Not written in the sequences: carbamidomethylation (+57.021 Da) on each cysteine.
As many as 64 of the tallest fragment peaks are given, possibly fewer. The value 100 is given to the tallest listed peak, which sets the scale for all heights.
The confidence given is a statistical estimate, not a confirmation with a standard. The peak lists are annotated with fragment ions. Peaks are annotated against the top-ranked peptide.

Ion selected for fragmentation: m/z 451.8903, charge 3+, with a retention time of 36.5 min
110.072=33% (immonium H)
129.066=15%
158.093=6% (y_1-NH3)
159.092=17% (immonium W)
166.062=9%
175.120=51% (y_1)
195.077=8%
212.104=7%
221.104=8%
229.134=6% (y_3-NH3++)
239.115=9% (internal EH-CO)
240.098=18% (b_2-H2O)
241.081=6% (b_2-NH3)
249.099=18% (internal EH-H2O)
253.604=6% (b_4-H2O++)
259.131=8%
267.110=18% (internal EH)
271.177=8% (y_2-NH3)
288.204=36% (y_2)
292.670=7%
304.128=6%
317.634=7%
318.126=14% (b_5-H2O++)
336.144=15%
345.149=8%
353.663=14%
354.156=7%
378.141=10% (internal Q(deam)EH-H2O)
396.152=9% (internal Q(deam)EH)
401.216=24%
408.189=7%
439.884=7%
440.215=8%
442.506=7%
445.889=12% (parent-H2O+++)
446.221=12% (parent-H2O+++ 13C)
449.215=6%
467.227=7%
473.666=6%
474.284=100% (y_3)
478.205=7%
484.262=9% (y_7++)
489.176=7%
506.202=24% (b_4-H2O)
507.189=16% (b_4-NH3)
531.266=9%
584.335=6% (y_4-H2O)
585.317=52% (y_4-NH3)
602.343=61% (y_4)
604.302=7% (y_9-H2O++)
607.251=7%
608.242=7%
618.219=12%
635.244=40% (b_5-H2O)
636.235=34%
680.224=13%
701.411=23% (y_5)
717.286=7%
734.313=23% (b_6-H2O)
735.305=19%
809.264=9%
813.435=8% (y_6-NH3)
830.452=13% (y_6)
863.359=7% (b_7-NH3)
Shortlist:
1. QQ(deam)EHEVQWLR: almost certain, 98%
Modifications: deamidation on Q2
Molecular formula: C59H88N18O19
Mass error: +1.3 ppm
Protein match: TNF receptor-associated factor 2 (TRAF2, Q12933)
Protein's organism: Homo sapiens
Precursor neutral mass: 1352.649 Da
Residues whose order the peaks leave open: Q1-E3

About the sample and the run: The sample under study is from Homo sapiens. The protein sample was treated with trypsin for digestion. Method used for fragmentation: HCD.